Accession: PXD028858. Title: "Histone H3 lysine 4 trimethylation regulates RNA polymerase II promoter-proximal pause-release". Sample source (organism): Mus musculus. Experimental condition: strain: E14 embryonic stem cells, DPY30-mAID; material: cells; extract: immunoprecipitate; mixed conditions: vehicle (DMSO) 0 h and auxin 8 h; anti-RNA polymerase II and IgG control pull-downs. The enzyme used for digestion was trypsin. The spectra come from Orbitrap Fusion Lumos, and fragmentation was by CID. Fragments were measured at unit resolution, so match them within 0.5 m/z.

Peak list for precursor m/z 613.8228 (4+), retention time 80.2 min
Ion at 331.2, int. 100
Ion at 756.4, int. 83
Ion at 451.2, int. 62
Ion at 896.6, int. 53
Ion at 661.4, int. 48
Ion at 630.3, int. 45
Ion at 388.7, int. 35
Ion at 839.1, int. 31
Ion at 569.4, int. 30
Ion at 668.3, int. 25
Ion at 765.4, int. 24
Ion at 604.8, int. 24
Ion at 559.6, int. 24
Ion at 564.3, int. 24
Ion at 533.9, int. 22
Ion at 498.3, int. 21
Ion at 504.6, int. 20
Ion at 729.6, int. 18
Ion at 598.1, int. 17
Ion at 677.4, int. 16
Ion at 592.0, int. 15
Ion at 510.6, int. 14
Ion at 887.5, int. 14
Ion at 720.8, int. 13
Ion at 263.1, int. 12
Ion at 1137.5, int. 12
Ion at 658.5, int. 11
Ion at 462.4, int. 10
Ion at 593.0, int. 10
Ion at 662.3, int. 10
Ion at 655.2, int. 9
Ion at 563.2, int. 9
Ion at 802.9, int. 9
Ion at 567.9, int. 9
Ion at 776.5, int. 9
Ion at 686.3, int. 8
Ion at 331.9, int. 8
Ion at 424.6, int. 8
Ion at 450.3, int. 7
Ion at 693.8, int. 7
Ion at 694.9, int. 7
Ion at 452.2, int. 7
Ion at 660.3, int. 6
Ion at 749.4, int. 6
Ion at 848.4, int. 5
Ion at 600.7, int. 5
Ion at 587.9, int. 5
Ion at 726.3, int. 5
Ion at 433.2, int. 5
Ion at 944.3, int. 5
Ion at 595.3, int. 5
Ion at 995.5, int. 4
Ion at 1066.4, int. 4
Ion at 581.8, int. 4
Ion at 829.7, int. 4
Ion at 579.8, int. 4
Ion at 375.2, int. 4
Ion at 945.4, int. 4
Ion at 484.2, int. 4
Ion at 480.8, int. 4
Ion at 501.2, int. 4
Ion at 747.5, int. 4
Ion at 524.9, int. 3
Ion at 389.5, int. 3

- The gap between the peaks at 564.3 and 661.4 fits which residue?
  The gap is 97.1, which matches proline (P), residue mass 97.1.

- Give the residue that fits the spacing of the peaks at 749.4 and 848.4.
  Gap: 99.0 | Match: valine (V) | Residue mass: 99.1

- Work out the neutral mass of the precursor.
  2451.262 Da, i.e. (m/z − 1.00728) × 4.

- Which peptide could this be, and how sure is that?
  * (tmtpro)-QSTQVM(ox)AASM(ox)SAFDPLK(tmtpro) 0.99

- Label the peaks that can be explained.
  451.2,y1
564.3,y2
661.4,y3
331.2,y3++
776.5,y4
388.7,y4++
462.4,y5++
658.5,y9++
693.8,y10++
802.9,y12++
433.2,b1
749.4,b4
848.4,b5
995.5,b6
1066.4,b7
533.9,b7++
1137.5,b8
569.4,b8++
686.3,b10++
765.4,b12++
839.1,b13++
896.6,b14++
677.4,b10-H2O++
756.4,b12-H2O++
887.5,b14-H2O++
498.3,b6++ or y6++
729.6,y11++ or b11++
452.2,y1 iso1
662.3,y3 iso1

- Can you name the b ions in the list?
  b1, b4, b5, b6, b7, b8, b10, b12, b13 and b14.